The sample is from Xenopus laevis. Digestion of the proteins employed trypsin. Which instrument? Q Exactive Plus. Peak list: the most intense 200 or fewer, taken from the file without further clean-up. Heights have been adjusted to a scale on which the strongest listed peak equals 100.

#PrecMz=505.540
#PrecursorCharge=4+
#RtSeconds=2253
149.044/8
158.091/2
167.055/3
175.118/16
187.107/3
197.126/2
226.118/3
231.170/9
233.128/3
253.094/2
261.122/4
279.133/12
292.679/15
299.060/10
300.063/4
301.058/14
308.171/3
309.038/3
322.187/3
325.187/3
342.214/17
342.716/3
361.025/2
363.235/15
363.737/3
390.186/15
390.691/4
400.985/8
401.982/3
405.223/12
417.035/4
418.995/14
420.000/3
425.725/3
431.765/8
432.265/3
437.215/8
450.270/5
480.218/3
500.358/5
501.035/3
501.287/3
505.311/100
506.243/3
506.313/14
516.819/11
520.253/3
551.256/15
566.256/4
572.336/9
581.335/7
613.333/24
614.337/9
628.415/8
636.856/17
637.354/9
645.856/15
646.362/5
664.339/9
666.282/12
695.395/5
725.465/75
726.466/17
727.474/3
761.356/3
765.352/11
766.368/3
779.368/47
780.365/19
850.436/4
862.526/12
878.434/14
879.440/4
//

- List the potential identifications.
  QLKPYVEEGLHPQVIIR
Assignment confidence: very high

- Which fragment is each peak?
  y1	175.118
y4	500.358
y5	628.415
y6	725.465
y6^2	363.235
y7	862.526
y7^2	431.765
y9^2	516.819
y10^2	581.335
y11^2	645.856
y12^2	695.395
y1-17	158.091
y10-18^2	572.336
y11-18^2	636.856
b4-17	450.270
b5-17	613.333
parent-18^4	501.035
parent-17^4	501.287
PQ internal	226.118
PY-28 internal	233.128
PY internal	261.122
GLH internal	308.171
PQV internal	325.187
GLHP internal	405.223
EGLH internal	437.215
y6^2 M+1	363.737
y7^2 M+1	432.265
b5-17 M+1	614.337
y11-18^2 M+1	637.354
y11^2 M+1	646.362
y6 M+1	726.466
y6 M+2	727.474

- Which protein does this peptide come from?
  T-complex protein 1 subunit eta (LOC495278, Q7ZYP8), residues 125 to 141; it is shared, with other genes numbering 1.

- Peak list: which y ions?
  y1, y4, y5, y6, y7, y9, y10, y11 and y12.

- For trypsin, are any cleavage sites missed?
  Missed cleavages: none.

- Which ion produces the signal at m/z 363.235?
  The peak at m/z 363.235 is y6^2: the last 6 residues (PQVIIR), charge 2+.